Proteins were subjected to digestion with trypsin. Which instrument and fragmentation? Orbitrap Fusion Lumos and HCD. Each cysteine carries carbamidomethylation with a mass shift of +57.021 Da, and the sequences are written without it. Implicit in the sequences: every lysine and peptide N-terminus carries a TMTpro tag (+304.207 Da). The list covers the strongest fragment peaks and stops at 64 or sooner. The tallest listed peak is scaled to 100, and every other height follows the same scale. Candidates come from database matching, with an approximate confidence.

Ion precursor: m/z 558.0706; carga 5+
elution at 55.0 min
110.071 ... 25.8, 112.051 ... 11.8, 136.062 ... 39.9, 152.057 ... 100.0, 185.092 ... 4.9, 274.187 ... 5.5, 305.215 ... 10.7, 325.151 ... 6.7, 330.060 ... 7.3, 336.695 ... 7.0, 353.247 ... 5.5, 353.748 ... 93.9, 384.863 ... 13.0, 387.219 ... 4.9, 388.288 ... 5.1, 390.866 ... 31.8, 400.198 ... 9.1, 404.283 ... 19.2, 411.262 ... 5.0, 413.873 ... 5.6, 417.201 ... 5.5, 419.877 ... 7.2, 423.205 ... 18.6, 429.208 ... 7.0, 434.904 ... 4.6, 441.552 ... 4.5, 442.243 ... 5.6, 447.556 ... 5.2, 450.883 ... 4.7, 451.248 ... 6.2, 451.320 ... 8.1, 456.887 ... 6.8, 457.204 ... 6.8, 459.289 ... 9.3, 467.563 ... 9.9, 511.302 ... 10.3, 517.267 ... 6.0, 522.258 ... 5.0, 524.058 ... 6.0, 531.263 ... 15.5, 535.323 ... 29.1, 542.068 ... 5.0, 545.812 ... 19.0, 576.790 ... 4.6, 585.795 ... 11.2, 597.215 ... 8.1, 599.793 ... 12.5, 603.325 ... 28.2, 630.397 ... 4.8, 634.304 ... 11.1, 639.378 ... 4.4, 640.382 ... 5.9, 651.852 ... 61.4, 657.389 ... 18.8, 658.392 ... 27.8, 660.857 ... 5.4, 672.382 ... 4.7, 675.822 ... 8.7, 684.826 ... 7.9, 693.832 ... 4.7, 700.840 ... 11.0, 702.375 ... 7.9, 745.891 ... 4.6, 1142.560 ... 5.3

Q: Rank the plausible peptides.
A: VMHTQCHSTPDS[+79.9663]AEDVRK [0.98]

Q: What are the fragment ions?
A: imm H (110.07), cleaved tag (305.22), b3^2 (336.70), y3^2 (353.75), b4^2 (387.22), b7^3 (400.20), b1 (404.28), y4^2 (411.26), b8^3 (429.21), b5-H2O^2 (442.24), b5^2 (451.25), y1 (451.32), y9^3 (467.56), y6^2 (511.30), b6-H2O^2 (522.26), b6^2 (531.26), b2 (535.32), y7-H3PO4^2 (545.81), y7-H2O^2 (585.80), b7^2 (599.79), y8-H3PO4^2 (603.33), b8-H2O^2 (634.30), y9-H3PO4^2 (651.85), b3 (672.38), b9-H2O^2 (684.83), b9^2 (693.83), y9^2 (700.84), y10-H3PO4^2 (702.38), y11-H3PO4^2 (745.89)